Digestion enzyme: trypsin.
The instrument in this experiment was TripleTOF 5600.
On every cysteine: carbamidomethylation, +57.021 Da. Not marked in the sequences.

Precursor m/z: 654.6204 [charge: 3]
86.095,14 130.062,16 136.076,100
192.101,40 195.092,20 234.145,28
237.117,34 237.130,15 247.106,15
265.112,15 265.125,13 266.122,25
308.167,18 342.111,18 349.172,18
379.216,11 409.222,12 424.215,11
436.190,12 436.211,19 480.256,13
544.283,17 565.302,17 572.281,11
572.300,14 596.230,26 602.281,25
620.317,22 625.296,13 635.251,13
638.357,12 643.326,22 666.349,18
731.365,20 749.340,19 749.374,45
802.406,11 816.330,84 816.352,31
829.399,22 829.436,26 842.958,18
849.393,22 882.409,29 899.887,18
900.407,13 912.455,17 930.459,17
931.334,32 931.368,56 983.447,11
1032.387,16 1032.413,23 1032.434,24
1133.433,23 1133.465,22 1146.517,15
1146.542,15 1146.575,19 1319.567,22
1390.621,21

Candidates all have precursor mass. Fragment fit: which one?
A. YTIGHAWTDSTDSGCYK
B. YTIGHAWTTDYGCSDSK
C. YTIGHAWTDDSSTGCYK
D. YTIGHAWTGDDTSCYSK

B.

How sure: 99%
Peaks accounted for: 86.095 = imm. L/I; 136.076 = imm. Y; 234.145 = y2; 247.106 = b2-H2O; 349.172 = y3; 409.222 = internal-TIGH; 436.211 = y4; 544.283 = a5; 572.281 = b5; 596.230 = y5; 635.251 = y6-H2O; 643.326 = b6; 816.330 = y7; 829.399 = b7; 899.887 = y16^2+; 930.459 = b8; 931.334 = y8; 1032.387 = y9; 1133.433 = y10; 1146.517 = b10